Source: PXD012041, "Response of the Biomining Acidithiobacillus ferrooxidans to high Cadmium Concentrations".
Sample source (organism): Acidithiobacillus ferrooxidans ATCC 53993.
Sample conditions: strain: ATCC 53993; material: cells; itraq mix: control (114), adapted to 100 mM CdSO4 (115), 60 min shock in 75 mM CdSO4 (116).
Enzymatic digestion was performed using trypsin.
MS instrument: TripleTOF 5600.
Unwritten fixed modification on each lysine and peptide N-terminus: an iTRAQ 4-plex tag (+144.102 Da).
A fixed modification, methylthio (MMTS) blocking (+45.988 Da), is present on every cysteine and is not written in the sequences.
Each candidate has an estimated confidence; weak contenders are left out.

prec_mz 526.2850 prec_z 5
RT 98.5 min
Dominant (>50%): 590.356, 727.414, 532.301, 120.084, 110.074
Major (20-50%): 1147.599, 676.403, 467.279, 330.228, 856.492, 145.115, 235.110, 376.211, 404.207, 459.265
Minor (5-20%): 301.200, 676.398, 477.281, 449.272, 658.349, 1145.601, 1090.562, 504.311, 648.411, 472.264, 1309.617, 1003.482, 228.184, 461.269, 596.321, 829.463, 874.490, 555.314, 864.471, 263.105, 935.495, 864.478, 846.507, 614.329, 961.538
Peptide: AGMKPTSEGVADFLAHHGKEL
Conf.: very likely
Modified residues: only the fixed ones
Precursor error: -0.6 ppm
Bond coverage: 9 of 20
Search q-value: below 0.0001
Annotation:
110.074: immonium H
376.211: a3
404.207: b3
459.265: y7-H2O++
472.264: b7-H2O++
590.356: y4
596.321: internal-HGKE
648.411: a4
676.403: b4
727.414: y5
846.507: a6
856.492: b6-H2O
864.478: y6
874.490: b6
961.538: b7
1090.562: b8
1147.599: b9